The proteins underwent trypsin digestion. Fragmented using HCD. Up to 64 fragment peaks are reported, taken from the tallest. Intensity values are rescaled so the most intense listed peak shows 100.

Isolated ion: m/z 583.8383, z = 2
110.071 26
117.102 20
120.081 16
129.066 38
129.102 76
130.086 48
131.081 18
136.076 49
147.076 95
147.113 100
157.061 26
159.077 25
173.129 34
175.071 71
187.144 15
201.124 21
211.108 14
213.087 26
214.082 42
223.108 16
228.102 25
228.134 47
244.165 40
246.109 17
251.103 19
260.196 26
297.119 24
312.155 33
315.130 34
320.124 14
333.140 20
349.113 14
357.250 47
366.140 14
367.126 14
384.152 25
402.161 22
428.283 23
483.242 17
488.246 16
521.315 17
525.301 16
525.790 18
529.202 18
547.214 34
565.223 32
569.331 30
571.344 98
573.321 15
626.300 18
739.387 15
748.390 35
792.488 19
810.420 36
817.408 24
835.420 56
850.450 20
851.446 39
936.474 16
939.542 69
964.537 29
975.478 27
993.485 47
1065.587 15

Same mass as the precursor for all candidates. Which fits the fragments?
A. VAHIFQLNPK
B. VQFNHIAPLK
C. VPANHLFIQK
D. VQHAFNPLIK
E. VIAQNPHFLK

B fits best.

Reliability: 99%
Assignments:
* 147.113 = y1
* 260.196 = y2
* 357.250 = y3
* 428.283 = y4
* 792.488 = y7
* 939.542 = y8
* 228.134 = b2
* 626.300 = b5
* 739.387 = b6
* 810.420 = b7
* 129.102 = y1-H2O
* 130.086 = y1-NH3
* 525.790 = y9-NH3++
* 211.108 = b2-NH3
* 110.071 = H immonium
* 120.081 = F immonium